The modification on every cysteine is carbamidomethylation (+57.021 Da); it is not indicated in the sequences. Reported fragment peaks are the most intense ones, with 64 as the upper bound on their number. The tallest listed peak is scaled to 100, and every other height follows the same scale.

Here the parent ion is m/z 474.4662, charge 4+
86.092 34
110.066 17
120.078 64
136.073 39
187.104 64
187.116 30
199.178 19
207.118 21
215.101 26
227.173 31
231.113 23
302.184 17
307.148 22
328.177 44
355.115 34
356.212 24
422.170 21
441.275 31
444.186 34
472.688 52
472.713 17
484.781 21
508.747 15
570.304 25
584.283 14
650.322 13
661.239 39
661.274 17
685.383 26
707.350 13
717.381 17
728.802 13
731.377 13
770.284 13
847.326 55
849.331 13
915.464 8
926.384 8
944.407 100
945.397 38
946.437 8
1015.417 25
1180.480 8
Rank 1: DVLIEFYAPWCGHCK
ID confidence: very high
Alternatives: -
Modifications: only the fixed ones | Formula: C87H123N21O23S2 | Error: -9.8 ppm | Matched intensity: 42%
Peak assignments:
120.078 → immonium F
136.073 → immonium Y
187.104 → a2
215.101 → b2
307.148 → y2
355.115 → internal-CGH
441.275 → b4
472.688 → y7(2+)
570.304 → b5
661.239 → y5
717.381 → b6
847.326 → y6
1015.417 → y8

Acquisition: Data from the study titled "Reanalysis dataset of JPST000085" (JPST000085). The sample originates from Homo sapiens. The sample: strain: 585A1 induced pluripotent stem cell line; material: cells. The digestion used trypsin. Instrument used: TripleTOF 5600.